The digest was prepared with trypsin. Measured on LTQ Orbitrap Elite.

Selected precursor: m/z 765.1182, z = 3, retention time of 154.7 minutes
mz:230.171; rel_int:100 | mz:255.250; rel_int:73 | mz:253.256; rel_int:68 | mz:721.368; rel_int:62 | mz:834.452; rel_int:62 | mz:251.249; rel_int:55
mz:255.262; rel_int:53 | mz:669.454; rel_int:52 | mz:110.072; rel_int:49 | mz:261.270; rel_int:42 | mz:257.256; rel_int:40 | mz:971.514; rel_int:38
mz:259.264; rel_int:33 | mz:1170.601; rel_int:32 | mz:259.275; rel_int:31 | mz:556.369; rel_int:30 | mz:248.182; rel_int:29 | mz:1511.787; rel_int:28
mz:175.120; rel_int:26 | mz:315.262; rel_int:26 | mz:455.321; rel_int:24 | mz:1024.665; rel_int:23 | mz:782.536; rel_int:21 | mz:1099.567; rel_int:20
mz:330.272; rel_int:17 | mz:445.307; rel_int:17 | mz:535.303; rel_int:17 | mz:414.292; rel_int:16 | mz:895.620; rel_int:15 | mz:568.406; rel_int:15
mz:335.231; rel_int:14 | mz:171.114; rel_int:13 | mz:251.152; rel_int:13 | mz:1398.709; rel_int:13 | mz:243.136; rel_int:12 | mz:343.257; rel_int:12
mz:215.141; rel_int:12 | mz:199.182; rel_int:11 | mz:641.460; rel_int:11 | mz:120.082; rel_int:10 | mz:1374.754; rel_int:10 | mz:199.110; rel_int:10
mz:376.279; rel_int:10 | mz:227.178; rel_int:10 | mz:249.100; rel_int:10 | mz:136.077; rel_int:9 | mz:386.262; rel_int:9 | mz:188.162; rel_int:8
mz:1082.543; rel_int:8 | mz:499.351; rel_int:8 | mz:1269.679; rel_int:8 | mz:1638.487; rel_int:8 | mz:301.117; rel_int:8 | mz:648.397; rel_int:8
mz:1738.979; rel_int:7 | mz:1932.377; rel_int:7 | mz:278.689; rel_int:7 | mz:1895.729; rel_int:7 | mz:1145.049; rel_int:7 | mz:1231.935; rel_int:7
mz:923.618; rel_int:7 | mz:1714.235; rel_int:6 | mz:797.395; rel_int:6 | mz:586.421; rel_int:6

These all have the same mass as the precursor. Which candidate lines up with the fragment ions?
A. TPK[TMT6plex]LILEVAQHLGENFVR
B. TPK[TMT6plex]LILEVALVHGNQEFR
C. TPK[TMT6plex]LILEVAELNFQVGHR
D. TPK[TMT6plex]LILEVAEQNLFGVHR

Candidate A, TPK[TMT6plex]LILEVAQHLGENFVR.

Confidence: 0.99
Annotated peaks: 175.120 y1 | 535.303 y4 | 721.368 y6 | 834.452 y7 | 971.514 y8 | 1099.567 y9 | 1170.601 y10 | 1269.679 y11 | 1398.709 y12 | 1511.787 y13 | 199.110 b2 | 556.369 b3 | 278.689 b3 2+ | 669.454 b4 | 335.231 b4 2+ | 782.536 b5 | 895.620 b6 | 1024.665 b7 | 1082.543 y9-NH3 | 171.114 a2 | 641.460 a4 | 301.117 internal-GEN | 568.406 internal-PK[TMT6plex]L | 923.618 internal-PK[TMT6plex]LILE | 110.072 immonium H | 120.082 immonium F | 230.171 whole tag